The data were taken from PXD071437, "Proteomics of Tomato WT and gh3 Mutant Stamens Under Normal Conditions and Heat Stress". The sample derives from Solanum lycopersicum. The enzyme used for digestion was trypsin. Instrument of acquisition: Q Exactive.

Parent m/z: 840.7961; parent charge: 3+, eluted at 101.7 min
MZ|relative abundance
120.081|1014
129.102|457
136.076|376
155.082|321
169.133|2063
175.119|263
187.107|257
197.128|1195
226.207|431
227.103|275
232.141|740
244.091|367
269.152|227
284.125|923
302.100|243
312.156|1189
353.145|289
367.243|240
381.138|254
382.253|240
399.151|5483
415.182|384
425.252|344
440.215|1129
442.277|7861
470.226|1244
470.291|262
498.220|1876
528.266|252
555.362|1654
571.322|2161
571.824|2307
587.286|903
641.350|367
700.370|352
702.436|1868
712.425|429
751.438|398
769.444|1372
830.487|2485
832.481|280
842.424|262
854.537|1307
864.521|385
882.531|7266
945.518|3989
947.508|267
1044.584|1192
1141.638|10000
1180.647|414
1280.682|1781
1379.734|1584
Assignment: KLLDELGIPGEDVPVDQFIPLGR
P(correct): 99%
Other possibilities: none
Mods: none
Formula: C115H186N28O35
Theoretical neutral mass: 2519.3635 Da
Precursor error: +1.2 ppm
Intensity explained: 91%
Bond coverage: 13 of 22
Residues the ladder does not order: K1-L6, P9-D12, P20-L21
Annotated peaks:
- y10+, 1141.638
- y4+, 442.277
- b8+, 882.531
- int(PGED), 399.151
- y8+, 945.518
- y7+, 830.487
- y10++ 13C, 571.824
- y10++, 571.322
- b3-H2O++, 169.133
- int(PGEDV), 498.220
- y6+, 702.436
- b12+, 1280.682
- y5+, 555.362
- b13+, 1379.734
- b7+, 769.444
- a8+, 854.537
- int(VP), 197.128
- y9+, 1044.584
- int(DVP), 312.156
- int(PVDQ), 440.215
- F immonium, 120.081
- int(PGE), 284.125
- int(PVDQF), 587.286
- y2+, 232.141
- b6+, 712.425
- b7-H2O+, 751.438
- b8-H2O+, 864.521
- int(DELG), 415.182
- int(DQ), 244.091
- int(PVDQFI), 700.370
- y4-NH3+, 425.252
- int(PG), 155.082
- y1+, 175.119
- int(GED), 302.100